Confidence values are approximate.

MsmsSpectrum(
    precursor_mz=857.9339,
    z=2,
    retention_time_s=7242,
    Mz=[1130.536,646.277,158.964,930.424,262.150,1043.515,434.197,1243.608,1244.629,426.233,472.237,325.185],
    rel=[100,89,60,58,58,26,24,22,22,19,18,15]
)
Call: AAESLISLANVPDGDSR
Est. probability: 0.90
Modifications: none; Cleavages seen: 7 of 16; Source protein: Mannosyltransferase KTR6 (KTR6, P54070); Location: 207-223
Peak assignments: 262.150: y2 | 434.197: y4 | 472.237: b5 | 646.277: y6 | 930.424: y9 | 1043.515: y10 | 1130.536: y11 | 1243.608: y12

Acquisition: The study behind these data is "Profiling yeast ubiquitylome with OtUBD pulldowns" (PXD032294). The analysed material came from Saccharomyces cerevisiae. Conditions of this sample: material: whole cell lysate, affinity pulldown eluate; medium: YPD; time: mid-exponential phase. The proteins had been digested by trypsin. Recorded on Q Exactive.